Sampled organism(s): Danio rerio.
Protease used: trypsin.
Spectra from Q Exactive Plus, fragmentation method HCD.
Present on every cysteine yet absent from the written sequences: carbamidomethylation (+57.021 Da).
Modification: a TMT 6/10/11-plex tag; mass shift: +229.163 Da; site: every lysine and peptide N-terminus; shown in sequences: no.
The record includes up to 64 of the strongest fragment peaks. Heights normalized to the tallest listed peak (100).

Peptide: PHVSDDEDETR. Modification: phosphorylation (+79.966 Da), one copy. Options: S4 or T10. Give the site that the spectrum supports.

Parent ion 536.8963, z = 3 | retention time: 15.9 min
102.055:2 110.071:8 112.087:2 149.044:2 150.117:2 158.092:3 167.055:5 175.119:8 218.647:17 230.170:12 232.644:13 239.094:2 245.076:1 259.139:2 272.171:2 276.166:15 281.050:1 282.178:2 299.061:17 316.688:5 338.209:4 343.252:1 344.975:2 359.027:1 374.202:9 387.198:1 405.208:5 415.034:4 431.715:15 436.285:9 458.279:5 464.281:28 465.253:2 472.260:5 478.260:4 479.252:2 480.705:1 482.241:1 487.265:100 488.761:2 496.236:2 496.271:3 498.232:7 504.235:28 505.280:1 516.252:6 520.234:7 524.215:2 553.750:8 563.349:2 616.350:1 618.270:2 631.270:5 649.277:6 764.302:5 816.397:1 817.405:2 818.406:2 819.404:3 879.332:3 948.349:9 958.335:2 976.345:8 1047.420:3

S4 is the modified position, so the peptide reads PHVS(+79.97)DDEDETR. The fragment evidence, y2 at 276.166, y4 at 520.234 and y5 at 649.277, agrees with S4 but not with T10.

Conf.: 99%
Assignments: 102.055 is immonium E, 110.071 is immonium H, 112.087 is immonium R-NH3, 158.092 is y1-NH3, 175.119 is y1, 230.170 is tag ion, 232.644 is b2++, 245.076 is int. DE, 259.139 is y2-NH3, 276.166 is y2, 282.178 is b3++, 316.688 is b4-H3PO4++, 374.202 is b5-H3PO4++, 387.198 is y3-H2O, 405.208 is y3, 431.715 is b6-H3PO4++, 436.285 is a2, 464.281 is b2, 480.705 is b6++, 496.236 is b7-H3PO4++, 504.235 is p-H3PO4+++, 520.234 is y4, 524.215 is y9-H3PO4++, 553.750 is b8-H3PO4++, 563.349 is b3, 618.270 is b9-H3PO4++, 631.270 is y5-H2O, 649.277 is y5, 764.302 is y6, 879.332 is y7, 948.349 is y8-H3PO4, 1047.420 is y9-H3PO4